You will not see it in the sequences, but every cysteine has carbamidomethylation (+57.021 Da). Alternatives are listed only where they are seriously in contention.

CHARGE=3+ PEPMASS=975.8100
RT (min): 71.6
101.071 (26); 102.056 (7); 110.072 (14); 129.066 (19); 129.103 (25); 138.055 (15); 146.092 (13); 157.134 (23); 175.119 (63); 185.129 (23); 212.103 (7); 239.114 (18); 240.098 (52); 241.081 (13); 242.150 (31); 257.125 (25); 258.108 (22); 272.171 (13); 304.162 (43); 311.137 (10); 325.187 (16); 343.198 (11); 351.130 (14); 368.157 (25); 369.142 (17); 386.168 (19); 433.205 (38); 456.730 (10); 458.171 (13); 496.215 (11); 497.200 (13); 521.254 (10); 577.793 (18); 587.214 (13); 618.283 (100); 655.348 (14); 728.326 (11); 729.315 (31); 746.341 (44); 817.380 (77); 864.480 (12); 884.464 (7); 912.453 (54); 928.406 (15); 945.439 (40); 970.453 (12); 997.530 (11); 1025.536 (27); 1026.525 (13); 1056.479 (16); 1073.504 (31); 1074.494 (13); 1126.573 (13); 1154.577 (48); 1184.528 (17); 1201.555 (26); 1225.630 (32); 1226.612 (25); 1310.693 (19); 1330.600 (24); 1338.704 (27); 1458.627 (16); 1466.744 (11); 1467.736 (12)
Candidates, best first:
1. ALAQRDQELEALQQEQQQAQGQEER with an M+1 precursor: fairly high, 90%
PTMs: none | Bonds covered: 16 of 24 | Protein match: Centrosome-associated protein CEP250 (CEP250, Q9BV73) | Residues: 1811-1835 | Taxon: Homo sapiens | Order taken from the database: A1-L2, A3-D6, Q7-E8, A11-L12, G21-Q22
Annotation:
101.071: Q immonium
102.056: E immonium
157.134: a(2)+
175.119: y(1)+
185.129: b(2)+
240.098: int QE-H2O
242.150: int LQ
257.125: int QQ
258.108: int QE
304.162: y(2)+
368.157: int QQE-H2O
386.168: int QQE
433.205: y(3)+
456.730: b(8)++
577.793: b(10)++
618.283: y(5)+
655.348: b(6)+
728.326: y(6)-H2O+
729.315: y(6)-NH3+
746.341: y(6)+
817.380: y(7)+
884.464: a(8)+
912.453: b(8)+
928.406: y(8)-NH3+
945.439: y(8)+
1025.536: b(9)+
1056.479: y(9)-NH3+
1073.504: y(9)+
1154.577: b(10)+
1184.528: y(10)-NH3+
1201.555: y(10)+
1330.600: y(11)+
1338.704: b(12)+

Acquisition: organism=Homo sapiens. Recorded for this sample: material: peripheral blood mononuclear cells; treatment: untreated control; extract: nuclear proteins; method: Q Exactive LC-MS/MS. Proteolysis was carried out with trypsin. Fragmentation type: HCD.